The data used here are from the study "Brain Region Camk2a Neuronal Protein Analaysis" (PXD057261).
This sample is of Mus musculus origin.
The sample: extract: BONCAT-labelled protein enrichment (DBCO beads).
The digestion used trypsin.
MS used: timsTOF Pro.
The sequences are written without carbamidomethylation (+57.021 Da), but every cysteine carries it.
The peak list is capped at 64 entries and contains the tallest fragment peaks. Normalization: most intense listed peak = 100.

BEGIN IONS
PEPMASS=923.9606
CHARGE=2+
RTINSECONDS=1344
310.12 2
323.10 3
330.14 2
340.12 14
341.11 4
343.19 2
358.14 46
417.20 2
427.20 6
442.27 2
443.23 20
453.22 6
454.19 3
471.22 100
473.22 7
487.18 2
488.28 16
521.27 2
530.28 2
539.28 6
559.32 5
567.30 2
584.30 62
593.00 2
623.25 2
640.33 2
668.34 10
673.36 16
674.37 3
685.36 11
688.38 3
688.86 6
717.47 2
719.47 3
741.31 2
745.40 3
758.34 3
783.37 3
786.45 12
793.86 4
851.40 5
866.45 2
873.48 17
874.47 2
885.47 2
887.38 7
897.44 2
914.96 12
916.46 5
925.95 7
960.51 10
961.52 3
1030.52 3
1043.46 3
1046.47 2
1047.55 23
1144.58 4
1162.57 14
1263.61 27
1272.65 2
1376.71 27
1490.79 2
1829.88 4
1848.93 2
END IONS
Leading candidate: [Formyl]-SQNIITDSSSLNAEAIR 90%
Modifications: formylation on the N-terminus | Calculated monoisotopic mass: 1845.9068 Da | Mass error: -0.1 ppm | Matched intensity: 79% | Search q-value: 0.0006 | From protein: Spectrin beta chain, non-erythrocytic 1 (Sptbn1, Q62261) | Protein positions: 1548-1564 | Protein's organism: Mus musculus | Precursor neutral mass: 1845.907 Da | Order not fixed by the main ion series: Q2-N3, E14-R17
Explained peaks:
330.14 → a3
340.12 → b3-H2O
341.11 → b3-NH3
358.14 → b3
443.23 → a4
454.19 → b4-NH3
471.22 → b4
488.28 → y4
559.32 → y5
584.30 → b5
668.34 → b6-NH3
673.36 → y6
685.36 → b6
688.86 → y13++
745.40 → y14++
786.45 → y7
866.45 → y16++
873.48 → y8
914.96 → precursor-H2O++
960.51 → y9
1030.52 → y10-NH3
1043.46 → b10-H2O
1047.55 → y10
1144.58 → y11-H2O
1162.57 → y11
1263.61 → y12
1376.71 → y13